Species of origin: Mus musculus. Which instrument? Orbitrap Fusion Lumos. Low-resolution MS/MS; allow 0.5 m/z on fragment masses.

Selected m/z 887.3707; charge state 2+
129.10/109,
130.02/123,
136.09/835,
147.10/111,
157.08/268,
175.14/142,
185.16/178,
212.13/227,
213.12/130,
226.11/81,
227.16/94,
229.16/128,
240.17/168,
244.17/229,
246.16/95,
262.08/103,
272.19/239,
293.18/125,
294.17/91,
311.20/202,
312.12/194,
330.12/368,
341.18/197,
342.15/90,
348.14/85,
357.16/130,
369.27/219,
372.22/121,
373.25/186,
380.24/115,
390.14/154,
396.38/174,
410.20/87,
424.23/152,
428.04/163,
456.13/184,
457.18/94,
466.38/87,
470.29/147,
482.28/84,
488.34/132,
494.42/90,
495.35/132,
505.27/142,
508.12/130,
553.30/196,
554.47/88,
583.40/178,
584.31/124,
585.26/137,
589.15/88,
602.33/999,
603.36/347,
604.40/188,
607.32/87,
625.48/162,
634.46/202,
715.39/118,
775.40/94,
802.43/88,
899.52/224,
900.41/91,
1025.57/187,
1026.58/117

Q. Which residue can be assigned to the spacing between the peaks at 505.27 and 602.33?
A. The gap is 97.06, which matches proline (P), residue mass 97.05.

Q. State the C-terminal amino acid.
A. K (lysine).

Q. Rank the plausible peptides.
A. ALGS[Phospho]LEGS[Phospho]PSLPDQDK (prob. 0.98)

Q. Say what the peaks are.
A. 129.10: y1-18; 147.10: y1; 157.08: a2; 185.16: b2; 244.17: y2-18; 262.08: y2; 311.20: b4-98; 372.22: y3-18; 373.25: y3-17; 390.14: y3; 424.23: b5-98; 505.27: y4; 553.30: b6-98; 554.47: b6-98+i; 585.26: y5-17; 602.33: y5; 603.36: y5+i; 715.39: y6; 802.43: y7; 899.52: y8; 900.41: y8+i; 1025.57: y10-98; 1026.58: y10-98+i

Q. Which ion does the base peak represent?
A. The peak at m/z 602.33 is assigned to y5, which represents the last 5 residues (PDQDK), charge 1+.